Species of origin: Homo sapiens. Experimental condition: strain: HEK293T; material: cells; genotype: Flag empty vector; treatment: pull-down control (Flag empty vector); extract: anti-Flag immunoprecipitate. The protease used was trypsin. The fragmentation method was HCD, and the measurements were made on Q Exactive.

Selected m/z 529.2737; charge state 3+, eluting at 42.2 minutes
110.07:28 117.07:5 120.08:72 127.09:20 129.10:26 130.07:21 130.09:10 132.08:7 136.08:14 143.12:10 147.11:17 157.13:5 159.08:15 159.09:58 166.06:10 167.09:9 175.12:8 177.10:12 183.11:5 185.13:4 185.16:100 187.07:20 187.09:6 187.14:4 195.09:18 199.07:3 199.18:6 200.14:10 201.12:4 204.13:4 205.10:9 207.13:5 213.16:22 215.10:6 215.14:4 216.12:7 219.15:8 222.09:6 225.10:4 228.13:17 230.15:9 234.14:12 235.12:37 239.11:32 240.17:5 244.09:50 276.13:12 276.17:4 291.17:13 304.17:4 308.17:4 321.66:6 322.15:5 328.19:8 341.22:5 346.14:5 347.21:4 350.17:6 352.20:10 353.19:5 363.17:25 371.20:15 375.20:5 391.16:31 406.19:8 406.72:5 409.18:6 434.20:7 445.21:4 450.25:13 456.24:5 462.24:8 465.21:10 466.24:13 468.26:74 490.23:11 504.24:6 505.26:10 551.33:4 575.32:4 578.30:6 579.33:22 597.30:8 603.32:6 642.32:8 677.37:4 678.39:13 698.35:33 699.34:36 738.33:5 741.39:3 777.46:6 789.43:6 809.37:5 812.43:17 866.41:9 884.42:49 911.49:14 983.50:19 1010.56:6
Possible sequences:
- LVDAGFVWTEPHSK [firm]
Error: +3.5 ppm
Explained intensity: 59%
Protein match: 60S ribosomal export protein NMD3 (NMD3, Q96D46)
Residues: 95-108
Assignments: 185.16 a2; 468.26 y4; 120.08 Imm-F; 159.09 Imm-W; 244.09 int(DAG); 884.42 y7; 235.12 int(PH); 698.35 y6; 391.16 int(DAGF); 110.07 Imm-H; 129.10 y1-H2O; 213.16 b2; 187.07 int(DA); 983.50 y8; 147.11 y1; 371.20 y3; 159.08 int(DA-CO); 450.25 y4-H2O; 234.14 y2; 177.10 y3-H2O^2+; 276.13 int(AGF); 130.09 y1-NH3; 465.21 int(TEPH); 205.10 int(GF); 866.41 y7-H2O; 328.19 b3; 597.30 y5; 434.20 y7-NH3^2+; 603.32 b6; 215.10 int(VD); 456.24 b5; 322.15 int(PHS); 375.20 int(AGFV); 353.19 y3-H2O; 207.13 int(PH-CO); 225.10 int(HS); 575.32 a6; 304.17 int(GFV)